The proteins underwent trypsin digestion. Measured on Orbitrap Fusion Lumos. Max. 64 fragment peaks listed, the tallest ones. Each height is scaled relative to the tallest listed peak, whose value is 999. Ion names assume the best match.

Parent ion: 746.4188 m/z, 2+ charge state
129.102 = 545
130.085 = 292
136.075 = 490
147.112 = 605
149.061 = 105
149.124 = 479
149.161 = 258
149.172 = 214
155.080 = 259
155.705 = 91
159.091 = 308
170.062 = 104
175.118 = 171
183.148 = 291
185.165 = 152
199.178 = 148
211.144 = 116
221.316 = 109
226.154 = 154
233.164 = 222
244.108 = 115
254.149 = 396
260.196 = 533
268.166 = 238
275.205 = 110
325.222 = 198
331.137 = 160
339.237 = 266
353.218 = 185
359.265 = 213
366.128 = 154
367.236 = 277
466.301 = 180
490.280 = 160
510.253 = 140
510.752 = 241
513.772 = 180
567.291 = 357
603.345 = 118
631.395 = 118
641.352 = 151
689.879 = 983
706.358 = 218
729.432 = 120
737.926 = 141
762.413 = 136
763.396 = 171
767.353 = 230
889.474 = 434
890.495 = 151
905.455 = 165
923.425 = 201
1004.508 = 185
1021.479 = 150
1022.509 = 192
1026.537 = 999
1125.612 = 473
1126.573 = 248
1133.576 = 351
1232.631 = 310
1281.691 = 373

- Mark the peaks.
  147.112 is y1 +K, 260.196 is y2 +L, 359.265 is y3 +V, 889.474 is y7, 1026.537 is y8 +H, 513.772 is y8 2+, 1125.612 is y9 +V, 1281.691 is y11 +GV, 641.352 is y11 2+, 689.879 is y12 2+ +P, 211.144 is b2 +LP, 268.166 is b3 +G, 367.236 is b4 +V, 466.301 is b5 +V, 763.396 is b7 +HC(+57.02), 1133.576 is b10 +LQE, 567.291 is b10 2+, 1232.631 is b11 +V, 129.102 is y1-H2O, 130.085 is y1-NH3, 183.148 is a2, 339.237 is a4, 155.080 is internal PG, 254.149 is internal PGV, 353.218 is internal PGVV, 490.280 is internal PGVVH

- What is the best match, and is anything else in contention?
  LPGVVHC(+57.02)LQEVLK
How sure: very high

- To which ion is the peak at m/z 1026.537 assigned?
  The signal at m/z 1026.537 corresponds to y8, namely the last 8 residues (HCLQEVLK), charge 1+.